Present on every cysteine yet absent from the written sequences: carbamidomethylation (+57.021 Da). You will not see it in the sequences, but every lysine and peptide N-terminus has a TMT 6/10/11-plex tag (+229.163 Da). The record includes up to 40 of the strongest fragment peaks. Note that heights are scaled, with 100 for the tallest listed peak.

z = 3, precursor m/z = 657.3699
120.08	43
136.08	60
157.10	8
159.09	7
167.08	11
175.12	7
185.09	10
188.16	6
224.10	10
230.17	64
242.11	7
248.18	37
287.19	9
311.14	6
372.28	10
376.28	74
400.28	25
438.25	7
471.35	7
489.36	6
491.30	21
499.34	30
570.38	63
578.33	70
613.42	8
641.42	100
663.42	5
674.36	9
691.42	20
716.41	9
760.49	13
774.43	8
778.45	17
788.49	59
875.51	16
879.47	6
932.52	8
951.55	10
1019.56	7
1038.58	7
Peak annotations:
F immonium	120.08
Y immonium	136.08
int PS-CO	157.10
int PS-H2O	167.08
int PS	185.09
int SGP-H2O	224.10
tag ion	230.17
int SGP	242.11
b(1)	287.19
a(2)	372.28
y(1)	376.28
b(2)	400.28
y(6)^2	438.25
a(3)	471.35
y(2)	491.30
b(3)	499.34
b(4)	570.38
y(3)	578.33
a(5)	613.42
b(5)	641.42
y(4)	691.42
a(6)	760.49
y(5)	778.45
b(6)	788.49
y(6)	875.51
y(7)	932.52
b(7)	951.55
y(8)	1019.56
b(8)	1038.58
Match: GIVAAFYSGPSLSDK
P(correct): 0.99
Mods: only the fixed ones; Precursor mass error: -2.4 ppm; Share of listed intensity explained: 88%; Bonds covered: 14 of 14; From protein: Phosphatidylinositol-glycan-specific phospholipase D (GPLD1, P80108); Location: 545-559

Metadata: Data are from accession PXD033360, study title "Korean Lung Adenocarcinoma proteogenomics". Source species: Homo sapiens. Conditions of this sample: material: lung tissue; clinical group: never-smoker lung adenocarcinoma without EGFR or ALK alteration; extract: tryptic peptides, high-pH reversed-phase fraction, global proteome; fraction: 1. Digestion: trypsin. Fragmentation: HCD; instrument: Q Exactive.